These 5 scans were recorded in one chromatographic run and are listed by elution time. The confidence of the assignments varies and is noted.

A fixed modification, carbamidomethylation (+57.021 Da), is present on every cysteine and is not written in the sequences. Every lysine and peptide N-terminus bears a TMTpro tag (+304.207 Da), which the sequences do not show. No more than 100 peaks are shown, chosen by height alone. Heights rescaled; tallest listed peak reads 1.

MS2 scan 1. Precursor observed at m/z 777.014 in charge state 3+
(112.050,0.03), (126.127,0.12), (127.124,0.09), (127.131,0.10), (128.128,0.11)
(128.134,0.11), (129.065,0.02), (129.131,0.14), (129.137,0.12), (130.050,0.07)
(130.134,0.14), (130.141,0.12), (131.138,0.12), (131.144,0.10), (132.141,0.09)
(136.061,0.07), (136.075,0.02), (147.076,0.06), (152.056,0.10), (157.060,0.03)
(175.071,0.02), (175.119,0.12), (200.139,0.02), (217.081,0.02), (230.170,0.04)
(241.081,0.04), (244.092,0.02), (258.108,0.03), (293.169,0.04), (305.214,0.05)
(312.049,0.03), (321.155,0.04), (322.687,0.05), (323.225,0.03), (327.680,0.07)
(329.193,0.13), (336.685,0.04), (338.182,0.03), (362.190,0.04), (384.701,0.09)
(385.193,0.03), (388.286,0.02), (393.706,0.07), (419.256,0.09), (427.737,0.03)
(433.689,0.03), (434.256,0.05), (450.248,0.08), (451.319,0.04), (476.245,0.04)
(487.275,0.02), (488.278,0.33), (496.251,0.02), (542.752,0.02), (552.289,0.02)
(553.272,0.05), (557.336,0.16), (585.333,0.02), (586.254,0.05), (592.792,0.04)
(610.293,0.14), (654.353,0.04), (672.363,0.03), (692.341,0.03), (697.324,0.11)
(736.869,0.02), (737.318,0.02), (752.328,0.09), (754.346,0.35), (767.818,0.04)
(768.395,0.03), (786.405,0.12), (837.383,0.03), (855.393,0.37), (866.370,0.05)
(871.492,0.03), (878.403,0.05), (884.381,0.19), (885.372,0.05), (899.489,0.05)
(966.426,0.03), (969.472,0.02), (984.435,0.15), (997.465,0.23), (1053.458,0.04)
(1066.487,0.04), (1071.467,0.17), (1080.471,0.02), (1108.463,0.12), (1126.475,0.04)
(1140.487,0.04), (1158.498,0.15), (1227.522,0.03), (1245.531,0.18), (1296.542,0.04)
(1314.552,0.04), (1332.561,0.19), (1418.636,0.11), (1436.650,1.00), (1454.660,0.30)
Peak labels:
  175.119 y1 +R
  338.182 y2 +Y
  496.251 y4 +GT
  553.272 y5 +G
  610.293 y6 +G
  697.324 y7 +S
  754.346 y8 +G
  855.393 y9 +T
  984.435 y10 +E
  1071.467 y11 +S
  1158.498 y12 +S
  1245.531 y13 +S
  1332.561 y14 +S
  419.256 b1 +N
  586.254 b2 +S[+79.9663]
  884.381 b5 +PSN
  997.465 b6 +L
  321.155 y2-NH3
  737.318 y8-NH3
  837.383 y9-H2O
  966.426 y10-H2O
  1053.458 y11-H2O
  1140.487 y12-H2O
  1227.522 y13-H2O
  1314.552 y14-H2O
  488.278 b2-H3PO4
  585.333 b3-H3PO4
  672.363 b4-H3PO4
  752.328 b4-H2O
  786.405 b5-H3PO4
  866.370 b5-H2O
  899.489 b6-H3PO4
  1066.487 b7-H2O
  969.472 a6
  147.076 int(SS-CO)
  157.060 int(SS-H2O)
  175.071 int(SS)
  217.081 int(SE)
  136.075 imm Y
  305.214 tag ion
  126.127 reporter
  127.124 reporter
  127.131 reporter
  128.128 reporter
  128.134 reporter
  129.131 reporter
  129.137 reporter
  130.134 reporter
  130.141 reporter
  131.138 reporter
  131.144 reporter
  132.141 reporter
What it could be:
1) NS[+79.9663]PSNLSSSSETGSGGGTYR, 0.99
Formula: C84[13C]7H147N26[15N]2O41P
Protein: Signal-induced proliferation-associated 1-like protein 1 (Sipa1l1, Q8C0T5)
Position in protein: 1148-1167
Taxon: Mus musculus
Order not fixed by the main ion series: P3-N5, G17-T18

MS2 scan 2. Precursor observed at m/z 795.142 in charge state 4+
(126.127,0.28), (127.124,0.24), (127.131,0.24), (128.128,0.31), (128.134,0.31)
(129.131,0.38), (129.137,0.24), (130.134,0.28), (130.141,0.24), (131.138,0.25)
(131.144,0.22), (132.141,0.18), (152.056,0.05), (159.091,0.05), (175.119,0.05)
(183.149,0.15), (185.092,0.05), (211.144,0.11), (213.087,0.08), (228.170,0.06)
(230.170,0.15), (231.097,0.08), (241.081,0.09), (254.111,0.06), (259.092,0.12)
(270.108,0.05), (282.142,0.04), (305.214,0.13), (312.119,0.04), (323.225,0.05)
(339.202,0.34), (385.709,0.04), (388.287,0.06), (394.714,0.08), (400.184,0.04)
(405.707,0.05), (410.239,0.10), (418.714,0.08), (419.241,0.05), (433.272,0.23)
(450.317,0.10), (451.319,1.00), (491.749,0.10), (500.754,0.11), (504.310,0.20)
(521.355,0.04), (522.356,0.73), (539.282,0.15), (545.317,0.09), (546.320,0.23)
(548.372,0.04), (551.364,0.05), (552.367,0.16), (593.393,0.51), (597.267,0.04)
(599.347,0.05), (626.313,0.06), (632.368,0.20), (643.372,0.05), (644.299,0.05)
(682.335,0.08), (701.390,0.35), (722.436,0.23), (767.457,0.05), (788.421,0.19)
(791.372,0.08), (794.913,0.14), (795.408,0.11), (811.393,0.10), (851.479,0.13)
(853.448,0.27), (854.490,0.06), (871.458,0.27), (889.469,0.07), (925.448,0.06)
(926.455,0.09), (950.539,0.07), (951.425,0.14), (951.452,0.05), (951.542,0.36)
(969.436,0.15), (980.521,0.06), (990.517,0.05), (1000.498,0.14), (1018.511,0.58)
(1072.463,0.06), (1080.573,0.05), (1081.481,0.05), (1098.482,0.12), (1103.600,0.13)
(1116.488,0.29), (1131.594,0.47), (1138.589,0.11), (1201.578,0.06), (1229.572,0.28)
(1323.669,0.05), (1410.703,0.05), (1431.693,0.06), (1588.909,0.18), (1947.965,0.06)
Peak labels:
  451.319 y1 +K
  522.356 y2 +A
  593.393 y3 +A
  722.436 y4 +E
  851.479 y5 +E
  980.521 y6 +E
  1138.589 y8 +GT
  1323.669 y10 +GQ
  1410.703 y11 +S
  433.272 b1 +Q
  504.310 b2 +A
  632.368 b3 +Q
  1116.488 b7
  1229.572 b8 +I
  701.390 b4-H3PO4
  788.421 b5-H3PO4
  889.469 b6-H3PO4
  969.436 b6-H2O
  1018.511 b7-H3PO4
  1098.482 b7-H2O
  1131.594 b8-H3PO4
  1201.578 a8
  183.149 int(IP-CO)
  211.144 int(IP)
  213.087 int(TE-H2O)
  231.097 int(TE)
  241.081 int(EE-H2O)
  259.092 int(EE)
  339.202 int(PLQ)
  410.239 int(PLQA)
  539.282 int(PLQAE)
  626.313 int(PLQAES)
  305.214 tag ion
  126.127 reporter
  127.124 reporter
  127.131 reporter
  128.128 reporter
  128.134 reporter
  129.131 reporter
  129.137 reporter
  130.134 reporter
  130.141 reporter
  131.138 reporter
  131.144 reporter
  132.141 reporter
What it could be:
1) QAQS[+79.9663]STEIPLQAESGQGTEEEAAK, 0.95
Formula: C117[13C]14H216N31[15N]4O53P
Protein: A-kinase anchor protein 12 (Akap12, Q9WTQ5)
Position in protein: 231-254
Taxon: Mus musculus
Order not fixed by the main ion series: S4-E7, P9-E13, G15-Q16, G17-T18

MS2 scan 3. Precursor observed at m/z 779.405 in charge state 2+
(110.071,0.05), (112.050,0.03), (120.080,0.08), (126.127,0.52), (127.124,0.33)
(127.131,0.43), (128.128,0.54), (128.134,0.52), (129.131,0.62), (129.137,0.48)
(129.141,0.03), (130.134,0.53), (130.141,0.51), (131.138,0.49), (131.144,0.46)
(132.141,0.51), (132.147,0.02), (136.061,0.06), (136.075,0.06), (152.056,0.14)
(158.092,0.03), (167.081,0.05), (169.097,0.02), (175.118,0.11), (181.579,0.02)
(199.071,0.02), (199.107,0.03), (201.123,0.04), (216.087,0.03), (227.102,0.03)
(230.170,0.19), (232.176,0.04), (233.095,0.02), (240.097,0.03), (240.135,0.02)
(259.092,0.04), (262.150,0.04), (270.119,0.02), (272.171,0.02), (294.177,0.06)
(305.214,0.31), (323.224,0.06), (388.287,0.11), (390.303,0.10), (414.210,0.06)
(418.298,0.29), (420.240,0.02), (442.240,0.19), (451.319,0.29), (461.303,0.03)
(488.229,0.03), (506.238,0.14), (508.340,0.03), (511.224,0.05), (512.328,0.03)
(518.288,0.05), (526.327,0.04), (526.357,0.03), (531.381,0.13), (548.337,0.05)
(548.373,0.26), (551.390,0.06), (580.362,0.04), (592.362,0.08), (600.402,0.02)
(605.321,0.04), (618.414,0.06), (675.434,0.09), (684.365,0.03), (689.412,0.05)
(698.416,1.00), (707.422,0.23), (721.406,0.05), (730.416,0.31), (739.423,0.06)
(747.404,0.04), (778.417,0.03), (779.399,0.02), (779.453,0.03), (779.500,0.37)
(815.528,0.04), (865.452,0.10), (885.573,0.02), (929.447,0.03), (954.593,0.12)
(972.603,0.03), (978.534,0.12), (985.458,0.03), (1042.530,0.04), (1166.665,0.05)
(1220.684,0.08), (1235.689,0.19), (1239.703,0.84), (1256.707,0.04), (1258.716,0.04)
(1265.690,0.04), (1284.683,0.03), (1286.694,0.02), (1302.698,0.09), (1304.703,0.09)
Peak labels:
  175.118 y1 +R
  262.150 y2 +S
  506.238 y4 +PM[+15.9949]
  418.298 b1 +L
  531.381 b2 +I
  618.414 b3 +S
  675.434 b4 +G
  885.573 b6 +PL
  158.092 y1-NH3
  442.240 y4-CH4SO
  488.229 y4-H2O
  929.447 y9-H3PO4
  1042.530 y10-H3PO4
  600.402 b3-H2O
  954.593 b7-H3PO4
  390.303 a1
  730.416 prec-H3PO4^2
  747.404 prec-CH4SO^2
  779.399 prec^2
  305.214 tag ion
  126.127 reporter
  127.124 reporter
  127.131 reporter
  128.128 reporter
  128.134 reporter
  129.131 reporter
  129.137 reporter
  129.141 reporter
  130.134 reporter
  130.141 reporter
  131.138 reporter
  131.144 reporter
  132.141 reporter
  132.147 reporter
What it could be:
1) LISGPLS[+79.9663]PM[+15.9949]SR, 0.99
Formula: C58[13C]7H114N15[15N]2O22PS
Protein: Protein PRRC2A (Prrc2a, Q7TSC1)
Position in protein: 1211-1221
Taxon: Mus musculus
Order not fixed by the main ion series: P5-L6, P8-M9

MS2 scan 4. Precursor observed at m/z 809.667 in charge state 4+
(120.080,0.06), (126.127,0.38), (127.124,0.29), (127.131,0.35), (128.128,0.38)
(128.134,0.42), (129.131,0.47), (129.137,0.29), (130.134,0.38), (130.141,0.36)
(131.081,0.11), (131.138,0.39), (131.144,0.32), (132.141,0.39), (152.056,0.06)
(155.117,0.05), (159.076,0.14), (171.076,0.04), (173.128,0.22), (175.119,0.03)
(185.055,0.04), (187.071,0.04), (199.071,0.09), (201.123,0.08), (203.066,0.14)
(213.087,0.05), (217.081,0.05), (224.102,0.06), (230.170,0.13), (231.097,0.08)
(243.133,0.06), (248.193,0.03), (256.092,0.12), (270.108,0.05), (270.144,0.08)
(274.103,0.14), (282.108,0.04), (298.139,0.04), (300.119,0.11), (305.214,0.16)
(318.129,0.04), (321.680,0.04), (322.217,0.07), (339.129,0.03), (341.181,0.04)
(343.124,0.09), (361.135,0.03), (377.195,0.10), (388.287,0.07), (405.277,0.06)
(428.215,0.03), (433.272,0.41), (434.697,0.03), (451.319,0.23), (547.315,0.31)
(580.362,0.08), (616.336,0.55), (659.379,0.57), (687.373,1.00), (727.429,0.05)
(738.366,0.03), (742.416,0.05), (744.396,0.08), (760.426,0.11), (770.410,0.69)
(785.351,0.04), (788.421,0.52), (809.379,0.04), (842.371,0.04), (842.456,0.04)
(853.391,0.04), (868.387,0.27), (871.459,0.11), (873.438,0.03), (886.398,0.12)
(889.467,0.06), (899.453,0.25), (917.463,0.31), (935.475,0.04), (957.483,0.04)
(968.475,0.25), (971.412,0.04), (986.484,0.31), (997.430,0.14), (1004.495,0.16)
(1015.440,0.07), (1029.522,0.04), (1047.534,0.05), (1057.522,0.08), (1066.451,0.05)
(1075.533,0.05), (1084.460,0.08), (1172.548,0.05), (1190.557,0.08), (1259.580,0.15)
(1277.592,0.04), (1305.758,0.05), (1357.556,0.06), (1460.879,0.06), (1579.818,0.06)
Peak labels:
  451.319 y1 +K
  580.362 y2 +E
  727.429 y3 +F
  842.456 y4 +D
  957.483 y5 +D
  1579.818 y11
  322.217 b3-H3PO4^2
  917.463 b11-NH3^2
  120.080 imm F
  305.214 tag ion
  126.127 reporter
  127.124 reporter
  127.131 reporter
  128.128 reporter
  128.134 reporter
  129.131 reporter
  129.137 reporter
  130.134 reporter
  130.141 reporter
  131.138 reporter
  131.144 reporter
  132.141 reporter
What it could be:
1) RLS[+79.9663]SAS[+79.9663]TGKPPLSVEDDFEK, 0.35
2) RLS[+79.9663]S[+79.9663]ASTGKPPLSVEDDFEK, 0.20
3) RLS[+79.9663]SAST[+79.9663]GKPPLSVEDDFEK, 0.15
4) RLSS[+79.9663]AS[+79.9663]TGKPPLSVEDDFEK, 0.05
Same sequence; the site is what is uncertain.
Protein: Zinc finger CCCH domain-containing protein 11A (Zc3h11a, Q6NZF1)
Position in protein: 738-757
Taxon: Mus musculus

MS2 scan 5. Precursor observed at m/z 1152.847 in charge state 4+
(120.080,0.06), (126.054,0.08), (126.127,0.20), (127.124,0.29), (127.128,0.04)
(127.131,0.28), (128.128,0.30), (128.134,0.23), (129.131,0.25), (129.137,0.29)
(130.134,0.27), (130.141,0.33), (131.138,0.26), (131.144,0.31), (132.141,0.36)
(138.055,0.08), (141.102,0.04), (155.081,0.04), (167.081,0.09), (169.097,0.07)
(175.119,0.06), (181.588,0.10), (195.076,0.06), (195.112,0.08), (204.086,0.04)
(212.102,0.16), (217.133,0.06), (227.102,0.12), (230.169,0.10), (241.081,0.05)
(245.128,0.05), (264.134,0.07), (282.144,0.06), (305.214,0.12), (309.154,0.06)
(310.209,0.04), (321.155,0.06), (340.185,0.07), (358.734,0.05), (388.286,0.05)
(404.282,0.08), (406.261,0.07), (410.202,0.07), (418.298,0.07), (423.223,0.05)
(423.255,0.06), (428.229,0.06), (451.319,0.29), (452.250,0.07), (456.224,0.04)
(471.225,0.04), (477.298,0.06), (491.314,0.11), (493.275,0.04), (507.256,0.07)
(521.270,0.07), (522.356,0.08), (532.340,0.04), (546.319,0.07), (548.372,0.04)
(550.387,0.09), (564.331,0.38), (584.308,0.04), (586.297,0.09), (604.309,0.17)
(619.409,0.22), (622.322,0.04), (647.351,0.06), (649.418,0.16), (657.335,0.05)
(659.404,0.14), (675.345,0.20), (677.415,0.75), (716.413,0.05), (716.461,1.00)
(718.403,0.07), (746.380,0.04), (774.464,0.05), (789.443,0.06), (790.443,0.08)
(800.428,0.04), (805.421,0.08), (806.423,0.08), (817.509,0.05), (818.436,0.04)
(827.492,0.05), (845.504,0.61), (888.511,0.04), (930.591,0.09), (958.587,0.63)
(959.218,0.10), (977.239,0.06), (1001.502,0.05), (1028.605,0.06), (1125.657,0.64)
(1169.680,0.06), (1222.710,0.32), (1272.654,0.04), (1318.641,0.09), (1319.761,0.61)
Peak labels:
  451.319 y1 +K
  522.356 y2 +A
  619.409 y3 +P
  310.209 y3^2
  716.461 y4 +P
  358.734 y4^2
  1028.605 y7 +PSQ
  1125.657 y8 +P
  1222.710 y9 +P
  1319.761 y10 +P
  406.261 b1 +T
  477.298 b2 +A
  564.331 b3 +S
  677.415 b4 +L
  774.464 b5 +P
  845.504 b6 +A
  958.587 b7 +I
  1169.680 b9 +PN
  546.319 b3-H2O
  659.404 b4-H2O
  827.492 b6-H2O
  649.418 a4
  817.509 a6
  930.591 a7
  141.102 int(PA-CO)
  155.081 int(PG)
  169.097 int(PA)
  195.112 int(PP)
  212.102 int(PN)
  217.133 int(PF-CO)
  227.102 int(PE)
  245.128 int(PF)
  264.134 int(PPS-H2O)
  282.144 int(PPS)
  309.154 int(PNP)
  340.185 int(PEL)
  410.202 int(PPSQ)
  456.224 int(PNPF)
  471.225 int(PFPE)
  493.275 int(PAIPN)
  507.256 int(PPPSQ)
  584.308 int(PFPEL)
  604.309 int(PPPPSQ)
  120.080 imm F
  305.214 tag ion
  126.127 reporter
  127.124 reporter
  127.128 reporter
  127.131 reporter
  128.128 reporter
  128.134 reporter
  129.131 reporter
  129.137 reporter
  130.134 reporter
  130.141 reporter
  131.138 reporter
  131.144 reporter
  132.141 reporter
What it could be:
1) TASLPAIPNPFPELTGAAPGS[+79.9663]PPS[+79.9663]VAPSSLPPPPSQPPAK, 0.20
2) TASLPAIPNPFPELTGAAPGS[+79.9663]PPSVAPSS[+79.9663]LPPPPSQPPAK, 0.20
3) TASLPAIPNPFPELTGAAPGS[+79.9663]PPSVAPS[+79.9663]SLPPPPSQPPAK, 0.20
4) TASLPAIPNPFPELT[+79.9663]GAAPGS[+79.9663]PPSVAPSSLPPPPSQPPAK, 0.15
Same sequence; the site is what is uncertain.

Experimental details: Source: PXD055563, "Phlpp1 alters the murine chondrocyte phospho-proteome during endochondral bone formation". In terms of species, the sample is from Mus musculus. Experimental condition: material: chondrocytes; extract: phosphopeptide enriched (Fe-NTA); fraction: 07. Digestion enzyme: trypsin. Spectra were acquired on Orbitrap Fusion Lumos.